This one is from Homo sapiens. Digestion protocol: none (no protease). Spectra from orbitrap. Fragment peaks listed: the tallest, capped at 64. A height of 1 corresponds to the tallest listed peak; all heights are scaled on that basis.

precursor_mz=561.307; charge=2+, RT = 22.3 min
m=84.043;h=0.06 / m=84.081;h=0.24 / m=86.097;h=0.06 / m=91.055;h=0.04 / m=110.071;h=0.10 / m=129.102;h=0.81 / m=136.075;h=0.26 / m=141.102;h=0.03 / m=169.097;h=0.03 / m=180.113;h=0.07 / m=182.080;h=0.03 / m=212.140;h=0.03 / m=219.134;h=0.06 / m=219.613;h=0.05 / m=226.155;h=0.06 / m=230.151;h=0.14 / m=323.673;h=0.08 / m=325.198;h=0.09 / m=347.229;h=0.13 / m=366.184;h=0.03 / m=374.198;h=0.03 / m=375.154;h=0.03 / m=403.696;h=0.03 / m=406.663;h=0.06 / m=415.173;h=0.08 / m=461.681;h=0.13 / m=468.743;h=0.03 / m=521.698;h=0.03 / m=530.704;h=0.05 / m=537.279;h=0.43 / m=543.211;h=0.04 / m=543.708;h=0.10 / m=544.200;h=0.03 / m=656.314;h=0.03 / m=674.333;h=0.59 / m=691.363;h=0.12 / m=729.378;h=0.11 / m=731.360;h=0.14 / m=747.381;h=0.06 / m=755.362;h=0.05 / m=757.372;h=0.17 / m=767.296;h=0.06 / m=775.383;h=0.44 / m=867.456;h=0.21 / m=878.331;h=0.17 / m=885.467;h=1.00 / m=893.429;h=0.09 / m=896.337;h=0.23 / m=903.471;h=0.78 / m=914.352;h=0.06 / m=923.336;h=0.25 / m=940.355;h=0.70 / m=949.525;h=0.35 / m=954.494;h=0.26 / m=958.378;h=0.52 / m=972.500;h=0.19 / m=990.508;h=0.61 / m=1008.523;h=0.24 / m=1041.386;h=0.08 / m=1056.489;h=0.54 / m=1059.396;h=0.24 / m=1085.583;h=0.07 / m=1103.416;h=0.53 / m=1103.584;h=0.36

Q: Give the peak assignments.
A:
219.13,y2 +SI
347.23,y3 +K
169.10,b2 +AP
325.20,b3 +R
537.28,b5 +PD
674.33,b6 +H
775.38,b7 +T
903.47,b8 +K
990.51,b9 +S
468.74,y8-NH3 2+
757.37,b7-H2O
885.47,b8-H2O
972.50,b9-H2O
141.10,a2
84.08,imm(K-NH3)
86.10,imm(L/I)
110.07,imm(H)

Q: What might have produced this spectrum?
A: APRPDHTKSI
Match confidence: 99%
Other possibilities: none

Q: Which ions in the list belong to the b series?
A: b2, b3, b5, b6, b7, b8 and b9.

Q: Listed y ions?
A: y2 and y3.

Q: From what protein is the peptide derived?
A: Serine/threonine-protein kinase PAK 2 (PAK2, Q13177), residues 184 to 193.

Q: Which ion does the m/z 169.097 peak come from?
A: The ion at m/z 169.097 is b2, corresponding to the first 2 residues (AP), charge 1+.